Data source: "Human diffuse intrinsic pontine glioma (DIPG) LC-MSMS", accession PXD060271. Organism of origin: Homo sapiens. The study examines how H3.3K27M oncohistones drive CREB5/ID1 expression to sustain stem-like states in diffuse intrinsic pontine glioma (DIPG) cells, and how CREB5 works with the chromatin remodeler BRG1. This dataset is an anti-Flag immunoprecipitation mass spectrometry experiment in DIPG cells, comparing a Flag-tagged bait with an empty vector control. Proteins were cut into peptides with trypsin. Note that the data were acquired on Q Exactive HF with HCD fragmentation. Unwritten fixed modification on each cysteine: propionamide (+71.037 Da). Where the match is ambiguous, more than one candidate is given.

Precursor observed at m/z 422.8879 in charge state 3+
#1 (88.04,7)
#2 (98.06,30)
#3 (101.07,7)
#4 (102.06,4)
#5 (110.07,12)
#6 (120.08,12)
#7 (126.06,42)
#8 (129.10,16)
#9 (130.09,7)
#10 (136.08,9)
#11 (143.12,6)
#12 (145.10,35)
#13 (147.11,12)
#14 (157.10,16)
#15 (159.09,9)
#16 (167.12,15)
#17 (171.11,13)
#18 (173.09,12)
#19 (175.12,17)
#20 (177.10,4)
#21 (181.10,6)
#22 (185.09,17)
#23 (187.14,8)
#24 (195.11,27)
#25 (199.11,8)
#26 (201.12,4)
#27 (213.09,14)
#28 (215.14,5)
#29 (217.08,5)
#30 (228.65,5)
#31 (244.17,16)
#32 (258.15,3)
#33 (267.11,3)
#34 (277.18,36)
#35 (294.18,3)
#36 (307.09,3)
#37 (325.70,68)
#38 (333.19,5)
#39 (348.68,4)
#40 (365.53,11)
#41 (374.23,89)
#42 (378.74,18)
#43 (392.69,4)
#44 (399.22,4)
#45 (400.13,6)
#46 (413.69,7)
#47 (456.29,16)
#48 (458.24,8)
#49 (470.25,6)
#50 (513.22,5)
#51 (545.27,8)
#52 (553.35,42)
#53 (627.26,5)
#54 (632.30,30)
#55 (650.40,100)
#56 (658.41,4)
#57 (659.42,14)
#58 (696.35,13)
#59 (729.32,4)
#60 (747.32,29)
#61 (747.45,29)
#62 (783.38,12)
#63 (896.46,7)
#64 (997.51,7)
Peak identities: 147.11: y1, 333.19: y2, 470.25: y3, 696.35: y5, 348.68: y5 2+, 783.38: y6, 896.46: y7, 997.51: y8, 365.53: y9 3+, 173.09: b2, 129.10: y1-H2O, 130.09: y1-NH3, 145.10: a2, 102.06: imm. E, 110.07: imm. H, 159.09: imm. W
Top candidate: TAPTLSPEHWK
Probability correct: 90%
Modified residues: none; Matched intensity: 17%; Cleavages seen: 8 of 10; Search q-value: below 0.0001; Measured neutral mass: 1265.642 Da